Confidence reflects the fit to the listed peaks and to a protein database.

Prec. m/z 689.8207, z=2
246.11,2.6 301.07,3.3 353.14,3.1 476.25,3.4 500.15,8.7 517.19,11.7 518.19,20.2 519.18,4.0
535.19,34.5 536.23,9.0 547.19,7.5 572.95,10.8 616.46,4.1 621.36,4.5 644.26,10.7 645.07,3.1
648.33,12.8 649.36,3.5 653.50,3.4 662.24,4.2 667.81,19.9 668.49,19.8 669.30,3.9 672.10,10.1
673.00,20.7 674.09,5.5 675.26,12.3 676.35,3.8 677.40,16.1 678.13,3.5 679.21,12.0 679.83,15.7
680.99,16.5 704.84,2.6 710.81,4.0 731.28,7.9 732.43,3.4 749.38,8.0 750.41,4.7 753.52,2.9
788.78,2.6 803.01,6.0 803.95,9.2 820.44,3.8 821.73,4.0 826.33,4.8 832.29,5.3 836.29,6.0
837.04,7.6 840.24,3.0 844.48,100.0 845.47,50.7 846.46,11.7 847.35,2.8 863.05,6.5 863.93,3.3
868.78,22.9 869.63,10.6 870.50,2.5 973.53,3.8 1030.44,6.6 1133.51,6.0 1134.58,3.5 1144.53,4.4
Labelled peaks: 246.11 (y2 +VK) | 476.25 (y4 +DD) | 547.19 (y5 +A) | 648.33 (y6 +T) | 844.48 (y8 +PV) | 973.53 (y9 +E) | 1030.44 (y10 +G) | 1144.53 (y11 +N) | 572.95 (y11++) | 616.46 (y12++ +S) | 535.19 (b5) | 731.28 (b7 +PV) | 832.29 (b8 +T) | 1133.51 (b11 +ADD) | 826.33 (y8-H2O) | 517.19 (b5-H2O) | 518.19 (b5-NH3) | 680.99 (parent-H2O++) | 519.18 (b5-NH3 M+1) | 536.23 (b5 M+1) | 649.36 (y6 M+1) | 732.43 (b7 M+1) | 845.47 (y8 M+1) | 1134.58 (b11 M+1)
Shortlist: {"FSNGEPVTADDVK": 0.90}
Calculated mass: 1377.6412 Da; Precursor mass error: -10.4 ppm; Intensity explained: 52%; Stretches of unproven order: P6-V7, V12-K13

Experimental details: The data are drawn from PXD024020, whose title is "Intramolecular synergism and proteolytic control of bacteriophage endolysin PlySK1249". Species listed for the study: Streptococcus agalactiae FSL S3-026 and Streptococcus dysgalactiae subsp. equisimilis SK1249. Proteins were proteolysed with trypsin. The fragment scans are low resolution (about ±0.5 m/z).